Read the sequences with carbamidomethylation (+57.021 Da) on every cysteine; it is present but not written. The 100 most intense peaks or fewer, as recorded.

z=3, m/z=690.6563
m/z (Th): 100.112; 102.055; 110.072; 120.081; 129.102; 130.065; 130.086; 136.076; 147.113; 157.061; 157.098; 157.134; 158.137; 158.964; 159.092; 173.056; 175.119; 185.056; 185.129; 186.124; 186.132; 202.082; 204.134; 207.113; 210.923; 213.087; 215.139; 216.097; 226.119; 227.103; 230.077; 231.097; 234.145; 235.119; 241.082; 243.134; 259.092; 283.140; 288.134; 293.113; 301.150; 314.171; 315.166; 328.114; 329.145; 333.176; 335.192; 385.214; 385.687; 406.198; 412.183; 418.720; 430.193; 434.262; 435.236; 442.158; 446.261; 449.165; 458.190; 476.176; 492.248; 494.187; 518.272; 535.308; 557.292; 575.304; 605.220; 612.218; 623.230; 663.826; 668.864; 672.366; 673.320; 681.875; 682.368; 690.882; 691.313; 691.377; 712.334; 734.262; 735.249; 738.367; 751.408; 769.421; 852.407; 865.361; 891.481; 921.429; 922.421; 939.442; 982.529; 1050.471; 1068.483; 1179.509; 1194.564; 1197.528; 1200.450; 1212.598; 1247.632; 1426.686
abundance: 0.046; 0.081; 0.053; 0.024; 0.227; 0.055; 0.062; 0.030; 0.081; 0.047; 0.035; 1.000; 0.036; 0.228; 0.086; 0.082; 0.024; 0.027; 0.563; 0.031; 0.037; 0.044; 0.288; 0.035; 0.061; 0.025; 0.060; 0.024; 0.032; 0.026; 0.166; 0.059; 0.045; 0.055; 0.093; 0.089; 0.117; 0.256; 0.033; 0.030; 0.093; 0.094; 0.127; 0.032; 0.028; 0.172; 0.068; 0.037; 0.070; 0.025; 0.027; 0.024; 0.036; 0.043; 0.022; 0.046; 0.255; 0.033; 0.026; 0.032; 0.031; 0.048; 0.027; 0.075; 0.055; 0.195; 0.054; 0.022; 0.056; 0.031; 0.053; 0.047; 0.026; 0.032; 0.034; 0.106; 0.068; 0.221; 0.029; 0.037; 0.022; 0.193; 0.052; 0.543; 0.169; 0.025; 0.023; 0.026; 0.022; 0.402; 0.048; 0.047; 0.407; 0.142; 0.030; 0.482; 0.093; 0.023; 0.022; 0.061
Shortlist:
  GDGVEWTNNDNVPHTVTSK (very strong)
Backbone bonds with an ion: 13 of 18
Protein match: Putative blue (Type 1) copper domain protein (NVIE_003430, A0A060HCS4)
Location: 200-218
Marked peaks: 102.055 imm. E | 110.072 imm. H | 129.102 y1-H2O | 130.086 y1-NH3 | 147.113 y1 | 173.056 b2 | 202.082 a3 | 230.077 b3 | 234.145 y2 | 301.150 a4 | 329.145 b4 | 335.192 y3 | 385.214 y7^2 | 430.193 a5 | 434.262 y4 | 458.190 b5 | 535.308 y5 | 672.366 y6 | 751.408 y7-H2O | 769.421 y7 | 982.529 y9 | 1426.686 y13

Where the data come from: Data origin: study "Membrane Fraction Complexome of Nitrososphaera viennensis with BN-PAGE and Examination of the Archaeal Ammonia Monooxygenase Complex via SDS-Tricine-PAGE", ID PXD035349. Organism of origin: Nitrososphaera viennensis EN76. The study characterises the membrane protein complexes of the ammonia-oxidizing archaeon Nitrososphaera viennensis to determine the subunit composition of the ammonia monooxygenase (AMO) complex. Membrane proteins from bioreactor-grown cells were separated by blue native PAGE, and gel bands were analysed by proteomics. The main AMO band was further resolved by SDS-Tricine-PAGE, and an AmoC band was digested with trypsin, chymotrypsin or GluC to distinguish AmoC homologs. Membrane fractions were isolated by ultracentrifugation, solubilised with DDM and separated by 3-12% BN-PAGE or 15% SDS-Tricine-PAGE. Gel bands were reduced, alkylated and digested with trypsin, chymotrypsin or GluC, then desalted on C18 StageTips. Analysis by nanoLC-MS/MS on a Q Exactive HF-X with HCD. Conditions of this sample: strain: EN76; material: membrane fraction; medium: freshwater medium with ammonium chloride and pyruvate; setting: continuous bioreactor culture; extract: n-dodecyl-beta-D-maltoside solubilised membrane proteins, gel bands. Proteolysis: trypsin. Fragments with a clear isotope pattern were recalculated as singly charged ions.